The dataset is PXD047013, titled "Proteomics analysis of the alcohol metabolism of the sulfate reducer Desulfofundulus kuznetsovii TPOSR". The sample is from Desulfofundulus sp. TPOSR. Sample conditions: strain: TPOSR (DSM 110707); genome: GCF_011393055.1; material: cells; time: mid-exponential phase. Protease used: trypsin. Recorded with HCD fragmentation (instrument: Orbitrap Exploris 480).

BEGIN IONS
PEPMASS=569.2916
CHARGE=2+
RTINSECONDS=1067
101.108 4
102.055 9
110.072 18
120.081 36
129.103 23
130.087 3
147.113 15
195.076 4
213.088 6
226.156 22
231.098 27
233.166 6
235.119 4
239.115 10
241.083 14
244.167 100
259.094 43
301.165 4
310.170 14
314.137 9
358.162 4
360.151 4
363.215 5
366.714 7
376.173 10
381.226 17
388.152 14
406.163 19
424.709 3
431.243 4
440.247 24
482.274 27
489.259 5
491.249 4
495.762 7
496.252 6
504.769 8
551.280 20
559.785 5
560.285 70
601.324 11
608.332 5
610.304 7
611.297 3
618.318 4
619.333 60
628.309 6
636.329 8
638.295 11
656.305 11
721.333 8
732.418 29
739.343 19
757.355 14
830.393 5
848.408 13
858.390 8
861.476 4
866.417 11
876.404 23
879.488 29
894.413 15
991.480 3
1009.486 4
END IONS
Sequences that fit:
1. EEFLHTHPK: 99%
Modifications: none
Formula: C52H76N14O15
Explained intensity: 86%
Backbone bonds with an ion: 8 of 8
Measured neutral mass: 1136.569 Da
Cleavage: one end was not made by the enzyme
Marked peaks:
147.113: y1
244.167: y2
381.226: y3
482.274: y4
619.333: y5
310.170: y5++
732.418: y6
366.714: y6++
879.488: y7
440.247: y7++
504.769: y8++
259.094: b2
406.163: b3
656.305: b5
757.355: b6
894.413: b7
129.103: y1-H2O
130.087: y1-NH3
226.156: y2-H2O
363.215: y3-H2O
601.324: y5-H2O
301.165: y5-H2O++
861.476: y7-H2O
431.243: y7-H2O++
495.762: y8-H2O++
496.252: y8-NH3++
241.083: b2-H2O
388.152: b3-H2O
638.295: b5-H2O
739.343: b6-H2O
876.404: b7-H2O
102.055: a1
231.098: a2
628.309: a5
866.417: a7
560.285: precursor-H2O++
235.119: int HP
239.115: int HT
358.162: int HTH-H2O
376.173: int HTH
489.259: int LHTH
101.108: immonium K
110.072: immonium H
120.081: immonium F